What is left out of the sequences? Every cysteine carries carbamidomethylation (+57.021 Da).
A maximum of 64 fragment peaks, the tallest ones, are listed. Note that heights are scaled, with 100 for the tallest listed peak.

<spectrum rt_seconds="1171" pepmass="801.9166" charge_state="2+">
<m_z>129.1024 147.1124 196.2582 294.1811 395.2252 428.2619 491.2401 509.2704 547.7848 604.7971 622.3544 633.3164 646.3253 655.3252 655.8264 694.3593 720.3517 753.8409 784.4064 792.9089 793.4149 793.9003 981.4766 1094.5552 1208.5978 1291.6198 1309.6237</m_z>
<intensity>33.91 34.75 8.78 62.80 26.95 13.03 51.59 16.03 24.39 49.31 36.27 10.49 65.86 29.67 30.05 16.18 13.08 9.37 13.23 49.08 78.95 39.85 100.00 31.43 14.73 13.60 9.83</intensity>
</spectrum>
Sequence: LTGRHETADINTFK
Est. probability: 99%
PTMs: none
Elemental formula: C69H111N21O23
Error: +1.5 ppm
Neutral mass: 1601.819 Da
Interpreted peaks:
| m/z | ion |
|---|---|
| 147.11 | y1 |
| 294.18 | y2 |
| 395.23 | y3 |
| 509.27 | y4 |
| 622.35 | y5 |
| 428.26 | b4 |
| 694.36 | b6 |
| 981.48 | b9 |
| 491.24 | b9++ |
| 1094.56 | b10 |
| 547.78 | b10++ |
| 1208.60 | b11 |
| 604.80 | b11++ |
| 655.33 | b12++ |
| 129.10 | y1-H2O |
| 720.35 | y6-NH3 |
| 1291.62 | b12-H2O |
| 646.33 | b12-H2O++ |
| 792.91 | parent-H2O++ |
| 655.83 | b12++ 13C |
| 793.41 | parent-H2O++ 13C |

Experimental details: The protease here was trypsin. Acquired on Q Exactive HF.